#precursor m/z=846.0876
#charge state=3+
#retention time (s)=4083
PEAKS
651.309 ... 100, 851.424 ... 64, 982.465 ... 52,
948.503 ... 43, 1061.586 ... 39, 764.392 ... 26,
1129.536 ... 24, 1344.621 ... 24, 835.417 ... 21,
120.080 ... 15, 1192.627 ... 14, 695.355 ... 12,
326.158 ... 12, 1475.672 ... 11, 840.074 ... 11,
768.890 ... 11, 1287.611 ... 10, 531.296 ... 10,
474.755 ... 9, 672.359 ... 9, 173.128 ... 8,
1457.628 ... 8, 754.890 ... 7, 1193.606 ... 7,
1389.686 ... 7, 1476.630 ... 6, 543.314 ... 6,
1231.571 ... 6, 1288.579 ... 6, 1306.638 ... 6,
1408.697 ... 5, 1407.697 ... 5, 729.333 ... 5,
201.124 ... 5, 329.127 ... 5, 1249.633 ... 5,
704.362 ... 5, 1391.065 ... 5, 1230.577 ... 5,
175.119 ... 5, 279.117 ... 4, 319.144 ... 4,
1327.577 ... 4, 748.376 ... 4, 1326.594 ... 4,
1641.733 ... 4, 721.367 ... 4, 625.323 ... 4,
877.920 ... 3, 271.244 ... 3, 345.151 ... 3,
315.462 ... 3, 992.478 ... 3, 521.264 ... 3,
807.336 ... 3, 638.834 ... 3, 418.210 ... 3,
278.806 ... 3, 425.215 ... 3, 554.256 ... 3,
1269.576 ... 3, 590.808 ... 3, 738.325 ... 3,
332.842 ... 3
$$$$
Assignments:
* 175.12 = y(1) +R
* 425.22 = y(3) +SY
* 554.26 = y(4) +E
* 651.31 = y(5) +P
* 326.16 = y(5)++
* 764.39 = y(6) +L
* 851.42 = y(7) +S
* 982.47 = y(8) +M
* 1129.54 = y(9) +F
* 1230.58 = y(10) +T
* 1287.61 = y(11) +G
* 1344.62 = y(12) +G
* 1475.67 = y(13) +M
* 201.12 = b(2) +TV
* 543.31 = b(5) +DKV
* 672.36 = b(6) +E
* 835.42 = b(7) +Y
* 418.21 = b(7)++
* 948.50 = b(8) +I
* 474.76 = b(8)++
* 1061.59 = b(9) +I
* 531.30 = b(9)++
* 1192.63 = b(10) +M
* 625.32 = b(11)++ +G
* 704.36 = b(13)++ +GT
* 729.33 = y(13)-H2O++
* 695.36 = b(13)-H2O++
* 768.89 = b(14)-H2O++
* 877.92 = b(16)-H2O++
* 173.13 = a(2)
* 840.07 = precursor-H2O+++
* 279.12 = internal-FM
* 120.08 = imm F
* 1231.57 = y(10) M+1
Proposed sequence: TVDKVEYIIMGGTFMSLPESYR (very high, 99%)
Mods: none
Molecular formula: C114H178N26O35S2
Monoisotopic mass: 2535.2389 Da
Precursor mass error: +0.8 ppm
Cleavages seen: 17 of 21
Species: Schizosaccharomyces pombe
Peptide ends: one end was not made by the enzyme

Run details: The sample was obtained from Schizosaccharomyces pombe. Conditions of this sample: strain: h- cwf28-TAP::KanMX4; genotype: Cwf28 C-terminally TAP-tagged; material: tandem affinity purification eluate from cells; treatment: bait: Cwf28-TAP; medium: YE + 5S, 32 °C; extract: tandem affinity purification, tryptic digest. The proteins had been digested by trypsin. These are HCD spectra acquired on LTQ Orbitrap Elite.